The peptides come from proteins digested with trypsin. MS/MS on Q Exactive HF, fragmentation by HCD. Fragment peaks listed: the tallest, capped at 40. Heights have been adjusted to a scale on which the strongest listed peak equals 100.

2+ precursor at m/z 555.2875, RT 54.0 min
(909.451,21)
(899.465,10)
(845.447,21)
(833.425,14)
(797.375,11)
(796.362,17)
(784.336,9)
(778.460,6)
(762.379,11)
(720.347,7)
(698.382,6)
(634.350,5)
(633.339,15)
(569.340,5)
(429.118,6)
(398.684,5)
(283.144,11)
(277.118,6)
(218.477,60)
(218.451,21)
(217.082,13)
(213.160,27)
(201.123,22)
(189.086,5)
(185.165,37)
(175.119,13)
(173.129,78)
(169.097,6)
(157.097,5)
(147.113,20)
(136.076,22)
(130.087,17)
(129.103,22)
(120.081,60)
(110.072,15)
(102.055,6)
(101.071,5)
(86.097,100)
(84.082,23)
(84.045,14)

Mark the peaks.
- y1, 175.119
- y5, 633.339
- y6, 762.379
- y7, 909.451
- b2, 201.123
- y5-CH4SO, 569.340
- y6-CH4SO, 698.382
- y7-CH4SO, 845.447
- a2, 173.129
- int(FE), 277.118
- immonium E-H2O, 84.045
- immonium L/I, 86.097
- immonium E, 102.055
- immonium F, 120.081

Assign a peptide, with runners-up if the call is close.
SIFETM(+15.99)LPR, 0.99

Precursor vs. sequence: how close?
The computed m/z is 555.2866; the error is therefore +1.6 ppm.

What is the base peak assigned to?
At m/z 86.097: immonium L/I, corresponding to the immonium ion of leucine or isoleucine.

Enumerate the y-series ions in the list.
y1, y5, y6 and y7.